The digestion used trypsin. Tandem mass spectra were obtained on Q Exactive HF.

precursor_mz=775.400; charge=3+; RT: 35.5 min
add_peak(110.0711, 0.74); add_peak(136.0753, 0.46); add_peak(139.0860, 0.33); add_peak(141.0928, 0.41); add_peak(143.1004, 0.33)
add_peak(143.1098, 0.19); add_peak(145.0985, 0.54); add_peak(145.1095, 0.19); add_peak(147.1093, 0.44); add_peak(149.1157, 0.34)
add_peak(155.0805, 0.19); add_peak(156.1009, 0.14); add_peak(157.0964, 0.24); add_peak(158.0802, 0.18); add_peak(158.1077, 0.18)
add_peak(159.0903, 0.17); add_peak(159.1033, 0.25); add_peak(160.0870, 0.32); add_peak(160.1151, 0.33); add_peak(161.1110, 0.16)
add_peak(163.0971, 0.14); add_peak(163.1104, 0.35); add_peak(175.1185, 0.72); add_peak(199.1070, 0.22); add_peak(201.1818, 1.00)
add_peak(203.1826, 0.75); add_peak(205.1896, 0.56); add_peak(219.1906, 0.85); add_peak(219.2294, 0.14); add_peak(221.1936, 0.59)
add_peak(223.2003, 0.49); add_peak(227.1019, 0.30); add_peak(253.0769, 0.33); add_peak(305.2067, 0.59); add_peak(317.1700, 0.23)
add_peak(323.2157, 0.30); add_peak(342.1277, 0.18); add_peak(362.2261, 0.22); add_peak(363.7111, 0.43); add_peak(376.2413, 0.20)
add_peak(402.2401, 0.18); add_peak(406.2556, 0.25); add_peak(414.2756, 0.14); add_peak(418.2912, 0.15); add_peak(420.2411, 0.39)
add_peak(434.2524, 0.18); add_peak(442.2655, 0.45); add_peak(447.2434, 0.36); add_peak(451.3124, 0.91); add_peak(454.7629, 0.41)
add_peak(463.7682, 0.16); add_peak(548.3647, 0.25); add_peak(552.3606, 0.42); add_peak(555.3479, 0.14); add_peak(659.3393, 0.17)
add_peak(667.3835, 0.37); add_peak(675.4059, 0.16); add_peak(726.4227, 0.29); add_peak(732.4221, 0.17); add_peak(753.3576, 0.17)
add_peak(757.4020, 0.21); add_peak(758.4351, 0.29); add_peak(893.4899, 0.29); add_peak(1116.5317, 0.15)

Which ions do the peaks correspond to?
imm H (110.0711), internal-PED (342.1277), b4^2+ (363.7111), a1 (414.2756), b1 (442.2655), y5^2+ (447.2434), y1 (451.3124), b6-H2O^2+ (454.7629), b6^2+ (463.7682), y2 (552.3606), b2 (555.3479), b9^2+ (659.3393), y3 (667.3835), b4 (726.4227), y5 (893.4899)

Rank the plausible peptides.
  (itraq8)-HLGNISFEDNPEDTK(itraq8)	0.99

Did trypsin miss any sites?
No site was missed.

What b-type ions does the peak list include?
b1, b2, b4, b6 and b9.